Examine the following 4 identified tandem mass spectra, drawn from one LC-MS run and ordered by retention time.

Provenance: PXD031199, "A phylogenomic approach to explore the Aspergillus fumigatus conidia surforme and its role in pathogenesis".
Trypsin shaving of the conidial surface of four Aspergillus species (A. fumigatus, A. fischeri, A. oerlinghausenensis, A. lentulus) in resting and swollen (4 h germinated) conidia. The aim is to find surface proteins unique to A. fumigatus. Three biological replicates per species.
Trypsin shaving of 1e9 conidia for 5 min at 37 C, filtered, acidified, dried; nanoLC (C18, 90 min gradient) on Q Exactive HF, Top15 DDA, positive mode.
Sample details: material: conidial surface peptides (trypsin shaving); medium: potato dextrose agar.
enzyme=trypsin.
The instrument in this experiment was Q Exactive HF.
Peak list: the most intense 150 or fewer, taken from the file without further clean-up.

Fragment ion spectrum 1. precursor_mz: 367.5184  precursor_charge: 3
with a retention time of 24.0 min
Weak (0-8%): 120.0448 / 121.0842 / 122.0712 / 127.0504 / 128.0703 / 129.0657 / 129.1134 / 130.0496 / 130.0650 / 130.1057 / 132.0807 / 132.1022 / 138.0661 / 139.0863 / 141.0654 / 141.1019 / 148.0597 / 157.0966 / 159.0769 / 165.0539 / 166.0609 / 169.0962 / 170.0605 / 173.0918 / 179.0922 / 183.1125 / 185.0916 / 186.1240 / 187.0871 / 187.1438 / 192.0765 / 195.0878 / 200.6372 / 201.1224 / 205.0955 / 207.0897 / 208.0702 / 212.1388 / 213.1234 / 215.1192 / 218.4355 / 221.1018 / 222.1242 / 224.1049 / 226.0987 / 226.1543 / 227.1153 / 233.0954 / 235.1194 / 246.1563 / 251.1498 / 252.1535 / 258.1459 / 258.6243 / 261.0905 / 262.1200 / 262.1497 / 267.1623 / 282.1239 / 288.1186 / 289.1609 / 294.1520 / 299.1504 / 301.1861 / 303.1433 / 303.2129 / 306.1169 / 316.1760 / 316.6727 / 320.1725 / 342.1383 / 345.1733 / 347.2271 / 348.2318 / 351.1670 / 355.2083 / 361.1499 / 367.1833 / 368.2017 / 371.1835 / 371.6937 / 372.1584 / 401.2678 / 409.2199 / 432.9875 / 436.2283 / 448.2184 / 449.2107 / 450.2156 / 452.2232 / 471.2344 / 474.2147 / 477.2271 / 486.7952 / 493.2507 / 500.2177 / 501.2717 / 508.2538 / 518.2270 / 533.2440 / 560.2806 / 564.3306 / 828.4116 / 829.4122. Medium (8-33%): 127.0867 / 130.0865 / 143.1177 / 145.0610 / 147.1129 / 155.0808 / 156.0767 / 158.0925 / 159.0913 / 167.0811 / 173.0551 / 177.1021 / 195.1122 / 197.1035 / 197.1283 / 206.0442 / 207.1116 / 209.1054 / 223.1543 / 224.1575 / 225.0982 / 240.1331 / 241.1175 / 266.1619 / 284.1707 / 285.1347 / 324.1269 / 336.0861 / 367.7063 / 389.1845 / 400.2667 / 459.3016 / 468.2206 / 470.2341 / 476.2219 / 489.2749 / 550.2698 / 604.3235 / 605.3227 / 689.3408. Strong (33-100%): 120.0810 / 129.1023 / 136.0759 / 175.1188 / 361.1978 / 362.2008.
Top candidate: KEMEIDAHK
Assignment confidence: 90%
Formula: C46H77N13O16S | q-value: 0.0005
Peak annotations: 129.1023 y(1)-18; 130.0865 y(1)-17; 147.1129 y(1); 240.1331 b(2)-18; 241.1175 b(2)-17; 258.1459 b(2); 266.1619 y(2)-18; 267.1623 y(2)-18 13C; 284.1707 y(2); 355.2083 y(3); 372.1584 b(3)-17; 389.1845 b(3); 452.2232 y(4)-18; 470.2341 y(4); 471.2344 y(4) 13C; 500.2177 b(4)-18; 518.2270 b(4)

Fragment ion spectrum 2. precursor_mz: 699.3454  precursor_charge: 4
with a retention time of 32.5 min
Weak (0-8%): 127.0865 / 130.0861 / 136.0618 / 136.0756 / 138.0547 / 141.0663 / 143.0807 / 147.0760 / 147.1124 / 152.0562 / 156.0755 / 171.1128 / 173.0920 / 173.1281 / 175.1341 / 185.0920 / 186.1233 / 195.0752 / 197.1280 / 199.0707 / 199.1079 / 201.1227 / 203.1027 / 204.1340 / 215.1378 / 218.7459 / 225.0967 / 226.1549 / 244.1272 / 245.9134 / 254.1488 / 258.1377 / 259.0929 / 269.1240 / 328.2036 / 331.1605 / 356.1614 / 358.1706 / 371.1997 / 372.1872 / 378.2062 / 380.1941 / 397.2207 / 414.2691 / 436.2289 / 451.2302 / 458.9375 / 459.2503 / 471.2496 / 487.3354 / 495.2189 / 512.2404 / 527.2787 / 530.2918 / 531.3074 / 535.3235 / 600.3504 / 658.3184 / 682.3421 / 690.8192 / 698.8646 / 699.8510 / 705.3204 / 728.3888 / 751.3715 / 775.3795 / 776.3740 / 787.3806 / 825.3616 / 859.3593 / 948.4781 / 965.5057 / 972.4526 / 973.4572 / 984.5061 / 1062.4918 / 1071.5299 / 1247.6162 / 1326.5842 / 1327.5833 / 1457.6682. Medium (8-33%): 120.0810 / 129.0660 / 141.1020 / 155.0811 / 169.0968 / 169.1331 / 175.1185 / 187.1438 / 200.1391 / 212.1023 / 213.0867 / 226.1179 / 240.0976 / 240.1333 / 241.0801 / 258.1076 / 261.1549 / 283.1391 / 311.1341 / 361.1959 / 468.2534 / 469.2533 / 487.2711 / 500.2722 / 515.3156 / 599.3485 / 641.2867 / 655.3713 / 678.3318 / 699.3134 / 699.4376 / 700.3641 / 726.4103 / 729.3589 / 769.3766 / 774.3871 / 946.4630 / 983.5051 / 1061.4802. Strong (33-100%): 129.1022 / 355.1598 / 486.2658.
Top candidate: EQAKSDKPVPAADPNGKDSMEIPQGGK
Assignment confidence: 90%
Formula: C117H192N34O43S | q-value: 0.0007
Peak annotations: 129.1022 y(1)-18; 130.0861 y(1)-17; 147.1124 y(1); 186.1233 y(2)-18; 204.1340 y(2); 240.0976 b(2)-18; 240.1333 internal PAA; 241.0801 b(2)-17; 244.1272 y(3)-17; 258.1076 b(2); 261.1549 y(3); 269.1240 internal PNG; 283.1391 internal PQG; 311.1341 b(3)-18; 331.1605 internal KSD; 355.1598 internal PAAD; 356.1614 internal PAAD 13C; 371.1997 y(4)-18; 372.1872 y(4)-17; 397.2207 internal PNGK; 486.2658 y(5); 487.2711 y(5) 13C; 599.3485 y(6); 600.3504 y(6) 13C; 641.2867 b(6)-18; 728.3888 y(7); 729.3589 y(14)(2+); 769.3766 b(7)-18; 946.4630 y(9); 965.5057 b(9)-18; 983.5051 b(9); 984.5061 b(9) 13C; 1061.4802 y(10); 1062.4918 y(10) 13C

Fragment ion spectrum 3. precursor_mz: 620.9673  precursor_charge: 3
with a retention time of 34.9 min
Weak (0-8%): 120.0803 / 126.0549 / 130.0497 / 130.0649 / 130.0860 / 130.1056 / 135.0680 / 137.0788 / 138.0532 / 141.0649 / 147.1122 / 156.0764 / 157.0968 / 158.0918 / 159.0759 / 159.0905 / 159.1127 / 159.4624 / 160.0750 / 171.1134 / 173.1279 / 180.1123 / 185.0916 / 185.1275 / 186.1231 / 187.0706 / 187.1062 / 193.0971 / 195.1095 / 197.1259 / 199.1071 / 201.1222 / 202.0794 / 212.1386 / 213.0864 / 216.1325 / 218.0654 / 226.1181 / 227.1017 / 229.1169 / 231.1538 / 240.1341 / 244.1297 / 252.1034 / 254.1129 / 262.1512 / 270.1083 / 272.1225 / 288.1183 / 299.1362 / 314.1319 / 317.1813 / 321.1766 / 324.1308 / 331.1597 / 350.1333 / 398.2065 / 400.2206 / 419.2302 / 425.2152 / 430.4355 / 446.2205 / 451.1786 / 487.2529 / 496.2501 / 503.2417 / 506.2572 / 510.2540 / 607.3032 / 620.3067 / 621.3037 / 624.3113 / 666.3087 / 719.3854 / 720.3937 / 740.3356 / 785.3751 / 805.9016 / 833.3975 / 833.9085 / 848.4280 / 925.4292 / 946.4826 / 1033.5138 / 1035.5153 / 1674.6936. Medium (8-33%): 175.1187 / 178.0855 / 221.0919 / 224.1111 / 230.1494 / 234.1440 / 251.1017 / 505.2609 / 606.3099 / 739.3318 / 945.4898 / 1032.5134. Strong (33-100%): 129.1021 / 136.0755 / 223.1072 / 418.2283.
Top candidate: SYYGETKTPEVTSPSSK
Assignment confidence: 99%
Formula: C81H125N19O31 | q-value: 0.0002
Peak annotations: 129.1021 y(1)-18; 130.0860 y(1)-17; 136.0755 immonium Y; 137.0788 immonium Y 13C; 147.1122 y(1); 157.0968 internal SP-28; 159.0759 internal GE-28; 171.1134 internal TP-28; 173.1279 internal VT-28; 185.0916 internal SP; 187.0706 internal GE; 193.0971 internal YG-28; 199.1071 internal TP; 201.1222 internal VT; 212.1386 internal TK-18; 216.1325 y(2)-18; 221.0919 internal YG; 223.1072 a(2); 224.1111 a(2) 13C; 227.1017 internal PE; 229.1169 internal EV; 230.1494 internal TK; 231.1538 internal TK 13C; 234.1440 y(2); 244.1297 y(5)-18(2+); 251.1017 b(2); 252.1034 b(2) 13C; 254.1129 internal SPS-18; 270.1083 internal GET-18; 272.1225 internal SPS; 288.1183 internal GET; 321.1766 y(3); 350.1333 internal YGE; 400.2206 y(4)-18; 418.2283 y(4); 419.2302 y(4) 13C; 451.1786 internal YGET; 487.2529 y(5)-18; 505.2609 y(5); 606.3099 y(6); 805.9016 y(15)(2+); 1032.5134 y(10); 1033.5138 y(10) 13C

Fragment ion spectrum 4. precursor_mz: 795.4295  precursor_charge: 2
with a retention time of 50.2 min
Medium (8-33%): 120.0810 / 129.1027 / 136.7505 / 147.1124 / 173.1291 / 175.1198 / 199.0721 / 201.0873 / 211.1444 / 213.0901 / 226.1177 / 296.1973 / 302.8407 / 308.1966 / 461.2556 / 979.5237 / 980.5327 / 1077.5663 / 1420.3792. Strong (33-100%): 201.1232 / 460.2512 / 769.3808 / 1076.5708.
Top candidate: ISIAEPPLPPDPTSR
Assignment confidence: 90%
Formula: C71H116N18O23 | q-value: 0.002
Peak annotations: 173.1291 a(2); 175.1198 y(1); 201.0873 internal AE; 201.1232 b(2); 211.1444 internal PL; 296.1973 b(3)-18; 308.1966 internal PPL; 460.2512 y(4); 461.2556 y(4) 13C; 769.3808 y(7); 979.5237 y(9); 980.5327 y(9) 13C; 1076.5708 y(10); 1077.5663 y(10) 13C